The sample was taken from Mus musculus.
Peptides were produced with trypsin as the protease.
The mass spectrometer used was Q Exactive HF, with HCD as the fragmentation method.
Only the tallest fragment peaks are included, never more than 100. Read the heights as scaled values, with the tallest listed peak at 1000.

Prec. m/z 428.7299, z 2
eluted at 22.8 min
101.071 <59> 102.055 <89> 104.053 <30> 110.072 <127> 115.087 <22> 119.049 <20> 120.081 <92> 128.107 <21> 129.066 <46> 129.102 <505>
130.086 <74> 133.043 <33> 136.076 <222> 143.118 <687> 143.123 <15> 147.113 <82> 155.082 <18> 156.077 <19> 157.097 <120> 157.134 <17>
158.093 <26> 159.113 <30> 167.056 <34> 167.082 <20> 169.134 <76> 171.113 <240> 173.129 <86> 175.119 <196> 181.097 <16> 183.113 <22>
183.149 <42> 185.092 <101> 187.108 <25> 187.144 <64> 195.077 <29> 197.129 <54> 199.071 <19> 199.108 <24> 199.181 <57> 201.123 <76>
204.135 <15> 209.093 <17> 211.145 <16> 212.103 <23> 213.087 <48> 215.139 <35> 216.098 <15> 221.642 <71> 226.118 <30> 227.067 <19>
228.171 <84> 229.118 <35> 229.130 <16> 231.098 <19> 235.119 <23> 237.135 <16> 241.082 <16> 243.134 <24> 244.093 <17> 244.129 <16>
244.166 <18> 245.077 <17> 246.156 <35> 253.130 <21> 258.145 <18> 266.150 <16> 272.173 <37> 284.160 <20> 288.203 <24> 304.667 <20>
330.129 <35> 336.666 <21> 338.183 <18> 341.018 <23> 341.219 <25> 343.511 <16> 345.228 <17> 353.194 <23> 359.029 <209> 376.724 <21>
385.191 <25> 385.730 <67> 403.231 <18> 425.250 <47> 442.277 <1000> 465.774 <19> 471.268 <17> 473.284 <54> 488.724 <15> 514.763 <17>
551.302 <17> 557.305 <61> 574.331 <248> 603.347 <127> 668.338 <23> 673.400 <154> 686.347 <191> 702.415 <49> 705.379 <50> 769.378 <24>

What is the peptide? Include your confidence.
AVEDPGIR [near certain]

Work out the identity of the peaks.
{"imm(E)": 102.055, "a2": 143.118, "y1-17": 158.093, "b2": 171.113, "y1": 175.119, "y4(2+)": 221.642, "y2": 288.203, "y3": 345.228, "y4-17": 425.250, "y4": 442.277, "y5": 557.305, "y6-18": 668.338, "y6": 686.347}
Apparently also in the isolation window: SPVTNIAR (2+, m/z 429.25): b2 185.092, y2 246.156, b3 284.160, y4 473.284, y5 574.331, y6 673.400